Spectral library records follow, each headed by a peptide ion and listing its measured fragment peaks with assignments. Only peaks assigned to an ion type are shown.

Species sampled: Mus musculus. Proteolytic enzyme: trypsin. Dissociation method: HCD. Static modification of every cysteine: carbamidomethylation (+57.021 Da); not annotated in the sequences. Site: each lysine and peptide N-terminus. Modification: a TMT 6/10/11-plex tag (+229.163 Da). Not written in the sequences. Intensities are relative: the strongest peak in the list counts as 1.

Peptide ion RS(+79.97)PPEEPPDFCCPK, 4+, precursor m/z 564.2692
1005.460 (0.03) (b6),
907.482 (0.03) (b6-H3PO4),
793.393 (0.03) (y4),
657.802 (0.42) (b9^2),
648.793 (0.03) (b9-H2O^2),
633.362 (0.13) (y3),
608.815 (0.20) (b9-H3PO4^2),
553.270 (0.03) (b2),
551.761 (0.11) (b7^2),
550.253 (0.08) (int(PPEEP)),
503.236 (0.32) (b6^2),
502.773 (0.07) (b7-H3PO4^2),
473.330 (1.00) (y2),
455.294 (0.56) (b2-H3PO4),
454.246 (0.04) (b6-H3PO4^2),
453.199 (0.11) (int(PPEE)),
438.714 (0.12) (b5^2),
376.276 (0.36) (y1),
324.155 (0.04) (int(PPE)),
310.140 (0.19) (int(PPD)),
237.169 (0.22) (y2^2),
230.171 (0.35) (tag ion),
213.087 (0.10) (int(PD)),
133.043 (0.63) (imm. C(cam)),
120.081 (0.78) (imm. F)
Estimated probability: 99%

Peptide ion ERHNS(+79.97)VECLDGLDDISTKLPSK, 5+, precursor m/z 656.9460
975.420 (0.10) (b14^2),
926.430 (0.22) (b14-H3PO4^2),
868.918 (0.07) (b13-H3PO4^2),
803.850 (0.24) (b11^2),
781.465 (0.20) (y10^2),
775.339 (0.15) (b10^2),
754.861 (0.41) (b11-H3PO4^2),
726.350 (0.40) (b10-H3PO4^2),
723.952 (0.16) (y9^2),
717.831 (0.10) (b9^2),
673.447 (0.16) (y4),
668.837 (0.08) (b9-H3PO4^2),
666.438 (0.17) (y8^2),
661.283 (0.23) (b8^2),
659.430 (0.16) (int(ISTK)),
612.295 (0.19) (b8-H3PO4^2),
609.897 (0.87) (y7^2),
581.268 (0.21) (b7^2),
566.380 (0.21) (y6^2),
560.362 (1.00) (y3),
546.347 (0.22) (int(STK)),
532.280 (0.24) (b7-H3PO4^2),
528.336 (0.10) (int(STK-H2O)),
515.856 (0.11) (y5^2),
515.316 (0.06) (b2),
467.758 (0.24) (b6-H3PO4^2),
463.309 (0.21) (y2),
459.314 (0.07) (int(TK)),
441.303 (0.08) (int(TK-H2O)),
441.191 (0.05) (b8^3),
418.223 (0.28) (b5-H3PO4^2),
383.712 (0.05) (b4^2),
376.277 (0.19) (y1),
286.140 (0.08) (int(LDG)),
280.685 (0.13) (y3^2),
230.171 (0.66) (tag ion),
229.119 (0.06) (int(VE)),
201.124 (0.13) (int(IS)),
171.113 (0.07) (int(GL)),
143.118 (0.09) (int(GL-CO)),
133.043 (0.09) (imm. C(cam))
Estimated probability: 99%